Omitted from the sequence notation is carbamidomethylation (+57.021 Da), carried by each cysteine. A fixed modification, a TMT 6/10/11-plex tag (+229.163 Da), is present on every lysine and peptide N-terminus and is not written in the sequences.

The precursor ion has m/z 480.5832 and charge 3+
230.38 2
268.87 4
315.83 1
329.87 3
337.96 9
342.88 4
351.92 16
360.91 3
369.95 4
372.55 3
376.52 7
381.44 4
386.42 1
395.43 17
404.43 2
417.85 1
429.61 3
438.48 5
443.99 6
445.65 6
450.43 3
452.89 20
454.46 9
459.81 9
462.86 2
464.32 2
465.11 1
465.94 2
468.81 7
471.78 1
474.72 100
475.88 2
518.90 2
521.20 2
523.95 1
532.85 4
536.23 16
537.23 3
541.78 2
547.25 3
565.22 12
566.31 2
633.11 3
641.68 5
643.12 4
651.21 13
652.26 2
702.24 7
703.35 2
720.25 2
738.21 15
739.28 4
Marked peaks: 536.23 y2 +CK, 651.21 y3 +D, 738.21 y4 +S, 464.32 b2 +SF, 565.22 b3 +T, 702.24 b4 +H, 351.92 b4++, 395.43 b5++ +S, 452.89 b6++ +D, 547.25 b3-H2O, 474.72 prec-H2O+++, 566.31 b3 isotope, 652.26 y3 isotope, 703.35 b4 isotope, 739.28 y4 isotope
Proposed peptide: SFTHSDCK 99%
Modified residues: only the fixed ones
Molecular formula: C56[13C]8H100N14[15N]2O19S
Theoretical neutral mass: 1438.7280 Da
Error: -0.2 ppm
Backbone bonds with an ion: 5 of 7
Neutral mass: 1438.728 Da
Stretches of unproven order: S1-F2, C7-K8

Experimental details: Sample: Mus musculus. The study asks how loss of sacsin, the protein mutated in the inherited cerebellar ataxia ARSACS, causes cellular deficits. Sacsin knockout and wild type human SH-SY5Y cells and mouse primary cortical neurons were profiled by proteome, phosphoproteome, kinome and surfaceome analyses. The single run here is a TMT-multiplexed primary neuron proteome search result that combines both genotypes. Digestion protease: trypsin. Fragmentation by CID. MS2 resolution: low (0.5 m/z tolerance).